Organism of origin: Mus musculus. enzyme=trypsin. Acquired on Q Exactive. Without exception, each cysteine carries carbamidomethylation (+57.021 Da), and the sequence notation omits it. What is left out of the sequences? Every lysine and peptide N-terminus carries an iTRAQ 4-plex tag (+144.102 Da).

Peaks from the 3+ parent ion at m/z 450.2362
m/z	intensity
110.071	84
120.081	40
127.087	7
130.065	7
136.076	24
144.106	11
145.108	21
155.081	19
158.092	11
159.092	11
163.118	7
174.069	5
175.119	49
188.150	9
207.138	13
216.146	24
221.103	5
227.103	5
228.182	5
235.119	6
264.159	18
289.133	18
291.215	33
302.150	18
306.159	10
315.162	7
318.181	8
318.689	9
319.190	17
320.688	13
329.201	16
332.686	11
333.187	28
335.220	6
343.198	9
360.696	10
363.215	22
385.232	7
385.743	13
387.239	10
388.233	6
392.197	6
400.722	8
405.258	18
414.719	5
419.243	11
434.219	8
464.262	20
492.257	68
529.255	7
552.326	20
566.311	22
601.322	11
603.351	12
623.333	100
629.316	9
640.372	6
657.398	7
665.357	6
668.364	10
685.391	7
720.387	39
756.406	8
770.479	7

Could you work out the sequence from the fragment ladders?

The 3+ precursor ion, m/z 450.2362, has neutral mass 1347.687 Da.

We read the y series from the C-terminus, starting from water plus a proton (19.018):
y1 175.119: +156.101 = R
y2 306.159: +131.040 = M
y3 419.243: +113.084 = L/I
y4 566.311: +147.068 = F
y5 623.333: +57.022 = G
y6 720.387: +97.054 = P
Interval from the last y ion to the full peptide (MH+): 628.31 = an unread stretch

The b-ion series, read from the N-terminus, with a start of 1.007 (one proton):
b1 216.146: +215.139 = A with the terminal +144.10
b2 363.215: +147.069 = F
b3 492.257: +129.042 = E
b4 629.316: +137.059 = H

Calculated mass 1347.688 Da; matched peptide AFEHPGFIMR. Note that the steps do not separate L from I.

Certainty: 99%
Peak annotations: 175.119 -> y1; 306.159 -> y2; 419.243 -> y3; 566.311 -> y4; 623.333 -> y5; 720.387 -> y6; 360.696 -> y6++; 216.146 -> b1; 363.215 -> b2; 492.257 -> b3; 629.316 -> b4; 315.162 -> b4++; 392.197 -> b6++; 158.092 -> y1-NH3; 289.133 -> y2-NH3; 188.150 -> a1; 335.220 -> a2; 464.262 -> a3; 601.322 -> a4; 127.087 -> int PG-CO; 155.081 -> int PG; 235.119 -> int HP; 302.150 -> int PGF; 318.181 -> int GFI; 110.071 -> imm(H); 120.081 -> imm(F); 145.108 -> tag ion